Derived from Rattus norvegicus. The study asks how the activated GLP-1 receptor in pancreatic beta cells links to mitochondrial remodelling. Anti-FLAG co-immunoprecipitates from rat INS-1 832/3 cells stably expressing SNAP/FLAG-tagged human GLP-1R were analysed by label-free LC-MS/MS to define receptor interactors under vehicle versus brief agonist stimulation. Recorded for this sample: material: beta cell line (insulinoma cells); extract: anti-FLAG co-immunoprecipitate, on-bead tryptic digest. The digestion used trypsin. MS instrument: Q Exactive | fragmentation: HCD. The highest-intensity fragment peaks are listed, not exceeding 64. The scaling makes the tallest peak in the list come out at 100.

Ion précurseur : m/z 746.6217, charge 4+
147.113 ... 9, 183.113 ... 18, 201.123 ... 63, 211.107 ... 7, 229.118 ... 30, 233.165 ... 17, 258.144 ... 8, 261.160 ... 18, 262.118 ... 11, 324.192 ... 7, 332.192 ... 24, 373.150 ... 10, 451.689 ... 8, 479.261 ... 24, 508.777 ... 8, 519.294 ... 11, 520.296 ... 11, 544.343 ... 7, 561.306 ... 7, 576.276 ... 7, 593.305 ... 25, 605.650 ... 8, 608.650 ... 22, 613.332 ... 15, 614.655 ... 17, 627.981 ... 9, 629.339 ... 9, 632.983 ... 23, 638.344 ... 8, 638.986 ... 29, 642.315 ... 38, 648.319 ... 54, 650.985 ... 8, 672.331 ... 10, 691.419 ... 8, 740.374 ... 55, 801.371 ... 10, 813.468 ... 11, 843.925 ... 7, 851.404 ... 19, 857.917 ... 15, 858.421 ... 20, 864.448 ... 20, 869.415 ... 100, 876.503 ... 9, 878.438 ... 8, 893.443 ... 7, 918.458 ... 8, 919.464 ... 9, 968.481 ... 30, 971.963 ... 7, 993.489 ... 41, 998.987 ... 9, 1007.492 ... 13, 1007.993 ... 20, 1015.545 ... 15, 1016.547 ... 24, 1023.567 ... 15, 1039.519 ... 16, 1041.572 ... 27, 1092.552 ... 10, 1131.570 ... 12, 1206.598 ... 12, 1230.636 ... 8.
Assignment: EVLADRPLFPHVLCHNCAVEFNFGQK
Chance of being right: 99%
Theoretical neutral mass: 2982.4633 Da; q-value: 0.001; From protein: Heterogeneous nuclear ribonucleoprotein U (Hnrnpu, Q6IMY8); Taxon: Rattus norvegicus; Order taken from the database: E1-V2, L3-F9, P10-H11, V12-H15, G24-Q25
Peak assignments:
147.113 ... 9 y1+, 183.113 ... 18 ?, 201.123 ... 63 a2+, 211.107 ... 7 b2-H2O+, 229.118 ... 30 b2+, 233.165 ... 17 int LF-CO, 258.144 ... 8 y2-NH3+, 261.160 ... 18 int LF, 262.118 ... 11 int FN, 324.192 ... 7 b3-H2O+, 332.192 ... 24 y3+, 373.150 ... 10 ?, 451.689 ... 8 ?, 479.261 ... 24 y4+, 508.777 ... 8 ?, 519.294 ... 11 ?, 520.296 ... 11 ?, 544.343 ... 7 ?, 561.306 ... 7 b10-NH3++, 576.276 ... 7 y5-NH3+, 593.305 ... 25 y5+, 605.650 ... 8 ?, 608.650 ... 22 ?, 613.332 ... 15 ?, 614.655 ... 17 b16+++, 627.981 ... 9 ?, 629.339 ... 9 b11-H2O++, 632.983 ... 23 ?, 638.344 ... 8 b11++, 638.986 ... 29 ?, 642.315 ... 38 ?, 648.319 ... 54 ?, 650.985 ... 8 ?, 672.331 ... 10 ?, 691.419 ... 8 ?, 740.374 ... 55 y6+, 801.371 ... 10 ?, 813.468 ... 11 ?, 843.925 ... 7 ?, 851.404 ... 19 y7-H2O+, 857.917 ... 15 ?, 858.421 ... 20 ?, 864.448 ... 20 b15++, 869.415 ... 100 y7+, 876.503 ... 9 ?, 878.438 ... 8 ?, 893.443 ... 7 ?, 918.458 ... 8 ?, 919.464 ... 9 ?, 968.481 ... 30 y8+, 971.963 ... 7 y17++, 993.489 ... 41 ?, 998.987 ... 9 ?, 1007.492 ... 13 ?, 1007.993 ... 20 ?, 1015.545 ... 15 ?, 1016.547 ... 24 ?, 1023.567 ... 15 b9-H2O+, 1039.519 ... 16 y9+, 1041.572 ... 27 b9+, 1092.552 ... 10 ?, 1131.570 ... 12 ?, 1206.598 ... 12 ?, 1230.636 ... 8 ?.